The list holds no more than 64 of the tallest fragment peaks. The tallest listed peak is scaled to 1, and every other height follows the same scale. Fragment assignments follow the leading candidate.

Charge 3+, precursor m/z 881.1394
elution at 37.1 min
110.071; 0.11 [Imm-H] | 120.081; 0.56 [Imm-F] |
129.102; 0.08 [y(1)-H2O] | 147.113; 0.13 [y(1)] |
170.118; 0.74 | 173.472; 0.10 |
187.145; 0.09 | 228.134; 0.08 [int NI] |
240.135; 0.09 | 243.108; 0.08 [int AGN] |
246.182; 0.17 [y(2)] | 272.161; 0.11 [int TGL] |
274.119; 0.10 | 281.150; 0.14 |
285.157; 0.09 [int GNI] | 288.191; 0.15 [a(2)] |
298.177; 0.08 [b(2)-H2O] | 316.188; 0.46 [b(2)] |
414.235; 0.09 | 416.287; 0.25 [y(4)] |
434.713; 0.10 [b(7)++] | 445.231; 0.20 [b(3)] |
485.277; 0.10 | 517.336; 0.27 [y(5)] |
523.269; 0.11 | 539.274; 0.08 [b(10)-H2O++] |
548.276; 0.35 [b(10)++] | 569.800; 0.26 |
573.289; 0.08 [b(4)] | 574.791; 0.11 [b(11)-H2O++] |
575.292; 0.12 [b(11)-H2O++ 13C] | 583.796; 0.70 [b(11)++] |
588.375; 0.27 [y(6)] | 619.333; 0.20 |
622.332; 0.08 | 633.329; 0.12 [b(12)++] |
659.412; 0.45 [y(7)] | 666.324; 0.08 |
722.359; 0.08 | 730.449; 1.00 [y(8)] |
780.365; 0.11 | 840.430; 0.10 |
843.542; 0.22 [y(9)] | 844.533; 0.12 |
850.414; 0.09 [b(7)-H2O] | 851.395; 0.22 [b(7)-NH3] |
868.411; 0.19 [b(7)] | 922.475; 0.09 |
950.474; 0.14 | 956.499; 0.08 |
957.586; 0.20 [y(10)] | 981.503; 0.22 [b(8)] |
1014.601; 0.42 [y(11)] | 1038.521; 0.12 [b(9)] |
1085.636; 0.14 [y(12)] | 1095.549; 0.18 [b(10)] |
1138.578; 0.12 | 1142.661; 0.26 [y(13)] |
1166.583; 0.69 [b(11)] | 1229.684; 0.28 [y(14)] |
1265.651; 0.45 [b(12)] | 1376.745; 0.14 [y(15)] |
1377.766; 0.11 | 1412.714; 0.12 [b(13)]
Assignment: TK[+86.0368]EQASHLGGAVFSGAGNIAAATGLVK (probable)
Mods: hydroxyisobutyrylation on K2 | Chemical formula: C115H189N33O38 | Explained intensity: 77% | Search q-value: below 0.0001 | Protein match: Beta-synuclein (Sncb, Q91ZZ3) | Taxon: Mus musculus | Precursor neutral mass: 2640.396 Da

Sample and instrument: This one is from Mus musculus. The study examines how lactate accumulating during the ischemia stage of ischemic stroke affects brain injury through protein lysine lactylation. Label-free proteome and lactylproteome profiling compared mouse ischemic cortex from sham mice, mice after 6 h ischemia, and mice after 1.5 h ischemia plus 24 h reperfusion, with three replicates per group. Digestion of the proteins employed trypsin. Tandem mass spectra were obtained on Q Exactive Plus by means of HCD fragmentation.